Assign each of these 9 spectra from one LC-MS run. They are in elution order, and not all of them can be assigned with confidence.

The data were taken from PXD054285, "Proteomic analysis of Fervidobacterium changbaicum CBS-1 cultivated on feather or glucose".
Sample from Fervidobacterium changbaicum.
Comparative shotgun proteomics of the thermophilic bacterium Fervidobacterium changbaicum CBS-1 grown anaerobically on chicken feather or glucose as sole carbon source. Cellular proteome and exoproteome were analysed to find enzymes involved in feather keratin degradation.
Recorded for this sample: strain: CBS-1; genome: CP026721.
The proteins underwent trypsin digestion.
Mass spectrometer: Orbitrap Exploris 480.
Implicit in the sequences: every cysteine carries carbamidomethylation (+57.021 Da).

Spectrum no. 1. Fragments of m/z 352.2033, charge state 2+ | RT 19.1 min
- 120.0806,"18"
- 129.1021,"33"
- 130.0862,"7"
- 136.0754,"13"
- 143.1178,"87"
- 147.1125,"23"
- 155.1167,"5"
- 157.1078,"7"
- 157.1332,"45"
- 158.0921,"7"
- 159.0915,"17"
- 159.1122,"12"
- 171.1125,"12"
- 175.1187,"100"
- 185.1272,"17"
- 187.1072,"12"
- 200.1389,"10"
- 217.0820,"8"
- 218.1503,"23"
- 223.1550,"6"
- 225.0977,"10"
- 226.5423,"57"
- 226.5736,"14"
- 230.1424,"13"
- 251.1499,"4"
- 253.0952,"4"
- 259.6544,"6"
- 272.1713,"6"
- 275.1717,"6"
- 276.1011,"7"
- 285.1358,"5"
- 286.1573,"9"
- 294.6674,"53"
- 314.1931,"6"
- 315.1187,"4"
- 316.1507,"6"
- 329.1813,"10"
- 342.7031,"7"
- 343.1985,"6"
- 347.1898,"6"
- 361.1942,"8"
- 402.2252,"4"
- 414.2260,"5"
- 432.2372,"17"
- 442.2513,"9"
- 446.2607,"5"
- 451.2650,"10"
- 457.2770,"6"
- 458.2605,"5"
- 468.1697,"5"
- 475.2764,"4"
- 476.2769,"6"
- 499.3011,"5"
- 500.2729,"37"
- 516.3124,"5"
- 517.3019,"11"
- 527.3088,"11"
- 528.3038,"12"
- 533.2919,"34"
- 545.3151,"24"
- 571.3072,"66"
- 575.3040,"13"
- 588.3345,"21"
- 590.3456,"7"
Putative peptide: no confident match
Precursor neutral mass: 702.392 Da

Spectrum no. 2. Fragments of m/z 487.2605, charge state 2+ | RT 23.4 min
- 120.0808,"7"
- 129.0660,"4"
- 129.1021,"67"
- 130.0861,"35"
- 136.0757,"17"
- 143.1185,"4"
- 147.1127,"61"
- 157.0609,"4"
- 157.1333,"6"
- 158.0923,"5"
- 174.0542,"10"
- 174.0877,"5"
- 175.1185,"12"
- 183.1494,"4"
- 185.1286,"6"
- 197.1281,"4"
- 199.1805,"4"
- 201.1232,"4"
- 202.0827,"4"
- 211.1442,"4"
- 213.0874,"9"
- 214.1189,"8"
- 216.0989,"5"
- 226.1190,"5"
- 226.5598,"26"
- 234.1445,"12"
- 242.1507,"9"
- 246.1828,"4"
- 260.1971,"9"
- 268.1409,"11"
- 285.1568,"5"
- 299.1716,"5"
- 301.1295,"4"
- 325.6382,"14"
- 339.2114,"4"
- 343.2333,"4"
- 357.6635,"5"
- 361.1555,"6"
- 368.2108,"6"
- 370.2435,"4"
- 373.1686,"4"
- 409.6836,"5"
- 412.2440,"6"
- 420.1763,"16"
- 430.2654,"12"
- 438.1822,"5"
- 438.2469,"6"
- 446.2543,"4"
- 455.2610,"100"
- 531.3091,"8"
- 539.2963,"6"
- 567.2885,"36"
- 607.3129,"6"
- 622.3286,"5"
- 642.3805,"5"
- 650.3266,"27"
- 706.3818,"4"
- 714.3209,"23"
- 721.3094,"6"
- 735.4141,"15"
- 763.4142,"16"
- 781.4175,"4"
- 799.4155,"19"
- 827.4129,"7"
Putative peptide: (pyro)-QRVAEM(ox)IK
ID confidence: confident
Modified residues: cyclisation to pyroglutamate on the N-terminus and oxidation on M6 | Bonds covered: 6 of 7 | Precursor neutral mass: 972.506 Da | Order not shown by the fragments: Q1-R2
Peaks accounted for:
455.2610,precursor-CH4SO++
129.1021,y1-H2O+
147.1127,y1+
567.2885,b5+
130.0861,y1-NH3+
650.3266,b6-CH4SO+
714.3209,b6+
799.4155,a7+
763.4142,b7-CH4SO+
268.1409,b2+
260.1971,y2+
827.4129,b7+
607.3129,y5+
438.2469,b4+
539.2963,a5+
642.3805,y6-CH4SO+
357.6635,b6++
343.2333,y3-CH4SO+
339.2114,a3+
706.3818,y6+

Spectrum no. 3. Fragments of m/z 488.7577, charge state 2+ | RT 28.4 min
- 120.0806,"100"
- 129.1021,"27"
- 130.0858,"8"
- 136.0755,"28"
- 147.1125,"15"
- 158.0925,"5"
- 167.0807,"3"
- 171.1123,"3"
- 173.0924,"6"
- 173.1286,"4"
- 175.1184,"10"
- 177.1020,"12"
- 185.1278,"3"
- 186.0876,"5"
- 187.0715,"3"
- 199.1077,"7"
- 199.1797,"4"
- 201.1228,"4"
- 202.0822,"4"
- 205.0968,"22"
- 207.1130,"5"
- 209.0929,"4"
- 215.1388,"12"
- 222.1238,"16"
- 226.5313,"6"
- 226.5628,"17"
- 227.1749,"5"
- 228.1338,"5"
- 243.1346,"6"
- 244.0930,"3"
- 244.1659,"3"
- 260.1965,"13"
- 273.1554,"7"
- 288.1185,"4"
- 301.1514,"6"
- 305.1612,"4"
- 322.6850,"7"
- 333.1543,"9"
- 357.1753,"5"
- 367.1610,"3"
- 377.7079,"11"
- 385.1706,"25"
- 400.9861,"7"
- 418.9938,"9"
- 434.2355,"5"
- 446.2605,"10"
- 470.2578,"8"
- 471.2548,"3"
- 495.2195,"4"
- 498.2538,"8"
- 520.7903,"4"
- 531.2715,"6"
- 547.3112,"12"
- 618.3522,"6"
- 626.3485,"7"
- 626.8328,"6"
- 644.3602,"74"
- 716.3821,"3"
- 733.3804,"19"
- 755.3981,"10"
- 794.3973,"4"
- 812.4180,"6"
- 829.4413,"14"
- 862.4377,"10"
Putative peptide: FGQPTGEIK
ID confidence: confident
Modified residues: none | Bonds covered: 7 of 8 | Precursor neutral mass: 975.501 Da | Order not shown by the fragments: G6-E7
Peaks accounted for:
120.0806,Imm-F
644.3602,y6+
129.1021,y1-H2O+
385.1706,int(PTGE)
205.0968,b2+
147.1125,y1+
829.4413,y8+
260.1965,y2+
547.3112,y5+
177.1020,a2+
215.1388,int(EI-CO)
377.7079,y7-H2O++
446.2605,y4+
755.3981,y7-NH3+
333.1543,b3+
130.0858,y1-NH3+
498.2538,int(PTGEI)
322.6850,y6++
626.3485,y6-H2O+
199.1077,int(PT)
812.4180,y8-NH3+
243.1346,int(EI)
186.0876,int(GQ)
158.0925,int(GQ-CO)
288.1185,int(TGE)
305.1612,a3+
171.1123,int(PT-CO)
187.0715,int(GE)

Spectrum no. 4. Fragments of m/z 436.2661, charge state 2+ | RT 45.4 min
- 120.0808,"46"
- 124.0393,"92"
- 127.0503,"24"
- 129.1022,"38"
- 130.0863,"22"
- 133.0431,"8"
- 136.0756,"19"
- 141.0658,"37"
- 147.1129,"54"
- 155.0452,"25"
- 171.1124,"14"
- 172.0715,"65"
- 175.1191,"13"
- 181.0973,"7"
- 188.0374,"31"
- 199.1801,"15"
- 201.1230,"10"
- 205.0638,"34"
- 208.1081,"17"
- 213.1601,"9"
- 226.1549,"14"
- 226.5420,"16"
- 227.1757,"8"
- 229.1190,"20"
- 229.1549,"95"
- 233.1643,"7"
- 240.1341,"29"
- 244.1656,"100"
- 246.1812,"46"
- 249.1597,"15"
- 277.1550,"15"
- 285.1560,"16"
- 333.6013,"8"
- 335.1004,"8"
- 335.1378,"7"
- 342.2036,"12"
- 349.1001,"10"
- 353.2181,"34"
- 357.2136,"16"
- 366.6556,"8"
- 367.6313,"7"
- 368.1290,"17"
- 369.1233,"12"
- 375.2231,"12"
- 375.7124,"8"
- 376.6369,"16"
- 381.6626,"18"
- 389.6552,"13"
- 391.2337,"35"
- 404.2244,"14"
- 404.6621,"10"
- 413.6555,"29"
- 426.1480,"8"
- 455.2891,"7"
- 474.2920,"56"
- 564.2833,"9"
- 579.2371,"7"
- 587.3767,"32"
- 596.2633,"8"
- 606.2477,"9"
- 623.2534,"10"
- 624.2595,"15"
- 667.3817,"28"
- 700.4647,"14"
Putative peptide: GNLIVEVK
ID confidence: fairly confident
Modified residues: none | Bonds covered: 6 of 7 | Precursor neutral mass: 870.518 Da | Order not shown by the fragments: G1-N2
Peaks accounted for:
229.1549,y2-NH3+
172.0715,b2+
474.2920,y4+
147.1129,y1+
246.1812,y2+
129.1022,y1-H2O+
587.3767,y5+
155.0452,b2-NH3+
130.0863,y1-NH3+
357.2136,y3-H2O+
285.1560,b3+
700.4647,y6+
375.2231,y3+
342.2036,int(IVE)
455.2891,int(LIVE)

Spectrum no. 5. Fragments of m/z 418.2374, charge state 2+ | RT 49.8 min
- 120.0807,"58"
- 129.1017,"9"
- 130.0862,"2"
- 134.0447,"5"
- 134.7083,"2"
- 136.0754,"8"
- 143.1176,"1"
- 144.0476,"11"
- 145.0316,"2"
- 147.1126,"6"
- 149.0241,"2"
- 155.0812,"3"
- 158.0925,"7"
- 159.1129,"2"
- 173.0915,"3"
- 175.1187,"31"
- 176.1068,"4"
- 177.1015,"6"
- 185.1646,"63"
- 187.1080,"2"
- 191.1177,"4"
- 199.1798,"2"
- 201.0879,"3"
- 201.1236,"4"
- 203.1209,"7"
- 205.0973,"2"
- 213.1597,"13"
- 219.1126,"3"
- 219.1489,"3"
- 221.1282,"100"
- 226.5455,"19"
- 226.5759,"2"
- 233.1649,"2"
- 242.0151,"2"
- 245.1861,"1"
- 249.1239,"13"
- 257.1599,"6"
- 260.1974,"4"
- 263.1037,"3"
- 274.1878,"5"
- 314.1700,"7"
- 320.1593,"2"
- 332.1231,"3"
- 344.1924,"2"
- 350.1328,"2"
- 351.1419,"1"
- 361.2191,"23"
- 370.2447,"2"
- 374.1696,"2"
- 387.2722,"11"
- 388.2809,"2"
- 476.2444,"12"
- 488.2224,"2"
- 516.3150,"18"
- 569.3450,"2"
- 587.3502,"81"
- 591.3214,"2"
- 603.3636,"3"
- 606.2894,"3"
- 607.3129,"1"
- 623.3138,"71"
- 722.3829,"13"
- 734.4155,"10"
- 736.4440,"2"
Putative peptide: TFAELVR
ID confidence: fairly confident
Modified residues: none | Bonds covered: 6 of 6 | Precursor neutral mass: 834.460 Da | Order not shown by the fragments: none
Peaks accounted for:
221.1282,a2+
587.3502,y5+
185.1646,int(LV-CO)
120.0807,Imm-F
175.1187,y1+
516.3150,y4+
249.1239,b2+
213.1597,int(LV)
387.2722,y3+
734.4155,y6+
158.0925,y1-NH3+
314.1700,int(AEL)
257.1599,y2-NH3+
274.1878,y2+
191.1177,int(FA-CO)
219.1126,int(FA)
173.0915,int(AE-CO)
201.0879,int(AE)
320.1593,b3+
370.2447,y3-NH3+
569.3450,y5-H2O+

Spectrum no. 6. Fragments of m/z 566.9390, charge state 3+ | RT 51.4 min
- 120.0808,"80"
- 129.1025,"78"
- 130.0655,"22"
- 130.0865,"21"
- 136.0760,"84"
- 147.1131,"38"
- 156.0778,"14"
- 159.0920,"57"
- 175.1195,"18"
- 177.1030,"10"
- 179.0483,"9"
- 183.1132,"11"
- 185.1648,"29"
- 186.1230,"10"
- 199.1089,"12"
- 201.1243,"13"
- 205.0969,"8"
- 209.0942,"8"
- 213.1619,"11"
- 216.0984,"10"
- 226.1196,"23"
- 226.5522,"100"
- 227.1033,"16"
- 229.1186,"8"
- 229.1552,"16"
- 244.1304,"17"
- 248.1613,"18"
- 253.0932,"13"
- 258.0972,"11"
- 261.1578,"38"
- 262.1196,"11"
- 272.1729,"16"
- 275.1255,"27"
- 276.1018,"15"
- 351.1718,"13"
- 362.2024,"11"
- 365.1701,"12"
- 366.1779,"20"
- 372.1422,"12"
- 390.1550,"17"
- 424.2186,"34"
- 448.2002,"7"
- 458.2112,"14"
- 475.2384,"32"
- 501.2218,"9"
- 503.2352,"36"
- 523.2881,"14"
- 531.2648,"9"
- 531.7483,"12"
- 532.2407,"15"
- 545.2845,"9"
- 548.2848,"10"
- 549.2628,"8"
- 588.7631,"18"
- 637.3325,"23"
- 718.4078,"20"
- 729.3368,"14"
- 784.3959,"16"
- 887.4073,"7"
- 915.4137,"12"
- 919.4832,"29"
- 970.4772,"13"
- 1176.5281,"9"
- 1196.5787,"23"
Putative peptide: no confident match
Precursor neutral mass: 1697.795 Da

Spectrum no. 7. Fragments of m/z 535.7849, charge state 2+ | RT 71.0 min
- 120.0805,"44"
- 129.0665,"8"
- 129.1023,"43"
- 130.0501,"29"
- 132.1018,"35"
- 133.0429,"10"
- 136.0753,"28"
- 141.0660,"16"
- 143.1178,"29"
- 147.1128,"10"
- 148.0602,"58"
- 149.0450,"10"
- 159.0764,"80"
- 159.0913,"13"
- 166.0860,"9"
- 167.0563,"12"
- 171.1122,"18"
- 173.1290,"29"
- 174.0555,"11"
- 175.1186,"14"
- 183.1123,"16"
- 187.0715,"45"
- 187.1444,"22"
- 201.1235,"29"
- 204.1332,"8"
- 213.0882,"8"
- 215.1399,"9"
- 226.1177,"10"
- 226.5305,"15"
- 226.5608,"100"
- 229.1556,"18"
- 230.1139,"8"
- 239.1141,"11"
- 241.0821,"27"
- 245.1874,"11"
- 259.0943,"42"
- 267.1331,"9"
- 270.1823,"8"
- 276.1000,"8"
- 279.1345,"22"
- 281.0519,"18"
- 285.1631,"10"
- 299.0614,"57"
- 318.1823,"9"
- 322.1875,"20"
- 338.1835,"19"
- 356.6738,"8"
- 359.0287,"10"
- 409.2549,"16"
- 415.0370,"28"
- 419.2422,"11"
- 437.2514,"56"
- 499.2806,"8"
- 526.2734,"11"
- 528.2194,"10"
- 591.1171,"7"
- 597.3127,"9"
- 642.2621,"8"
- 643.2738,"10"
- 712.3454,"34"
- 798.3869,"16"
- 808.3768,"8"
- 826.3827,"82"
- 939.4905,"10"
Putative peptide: unassigned
Precursor neutral mass: 1069.555 Da

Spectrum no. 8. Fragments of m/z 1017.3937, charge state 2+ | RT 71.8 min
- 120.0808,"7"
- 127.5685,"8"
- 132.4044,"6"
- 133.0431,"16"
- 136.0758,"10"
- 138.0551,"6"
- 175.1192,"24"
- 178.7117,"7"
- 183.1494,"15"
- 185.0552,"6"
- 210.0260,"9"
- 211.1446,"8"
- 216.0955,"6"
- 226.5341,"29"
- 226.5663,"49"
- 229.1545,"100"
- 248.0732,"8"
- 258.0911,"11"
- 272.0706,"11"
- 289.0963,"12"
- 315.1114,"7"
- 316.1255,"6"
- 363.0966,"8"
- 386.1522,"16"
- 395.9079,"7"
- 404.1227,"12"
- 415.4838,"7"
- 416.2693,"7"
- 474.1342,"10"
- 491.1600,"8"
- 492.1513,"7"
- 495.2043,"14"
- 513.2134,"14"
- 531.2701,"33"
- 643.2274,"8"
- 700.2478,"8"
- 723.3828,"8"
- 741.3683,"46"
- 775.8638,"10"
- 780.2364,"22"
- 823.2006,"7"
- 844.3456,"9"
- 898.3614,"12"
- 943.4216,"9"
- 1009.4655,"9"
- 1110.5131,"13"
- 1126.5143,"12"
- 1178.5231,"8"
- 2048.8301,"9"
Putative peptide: unknown
Precursor neutral mass: 2032.773 Da

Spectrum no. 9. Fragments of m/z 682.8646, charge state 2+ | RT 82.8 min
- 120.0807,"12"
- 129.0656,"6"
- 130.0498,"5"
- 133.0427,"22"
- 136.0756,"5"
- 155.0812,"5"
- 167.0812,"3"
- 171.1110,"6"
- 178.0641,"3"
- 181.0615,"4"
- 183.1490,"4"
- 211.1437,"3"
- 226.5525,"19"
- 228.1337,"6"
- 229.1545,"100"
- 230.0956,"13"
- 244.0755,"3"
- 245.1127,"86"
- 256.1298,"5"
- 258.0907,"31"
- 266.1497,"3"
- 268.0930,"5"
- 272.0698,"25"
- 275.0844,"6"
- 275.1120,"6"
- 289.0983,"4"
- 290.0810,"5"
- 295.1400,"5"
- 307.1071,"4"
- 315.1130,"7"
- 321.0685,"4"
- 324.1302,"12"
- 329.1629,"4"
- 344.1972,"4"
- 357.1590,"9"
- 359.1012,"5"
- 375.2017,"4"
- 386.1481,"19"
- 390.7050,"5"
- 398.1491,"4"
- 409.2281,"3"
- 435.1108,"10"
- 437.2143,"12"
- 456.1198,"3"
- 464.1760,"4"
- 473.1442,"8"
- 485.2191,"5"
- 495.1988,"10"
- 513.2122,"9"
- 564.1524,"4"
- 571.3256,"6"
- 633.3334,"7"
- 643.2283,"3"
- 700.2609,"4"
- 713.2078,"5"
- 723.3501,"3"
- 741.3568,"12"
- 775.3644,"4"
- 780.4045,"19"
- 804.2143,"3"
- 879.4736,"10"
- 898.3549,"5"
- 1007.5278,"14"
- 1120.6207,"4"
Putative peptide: no confident match
Precursor neutral mass: 1363.715 Da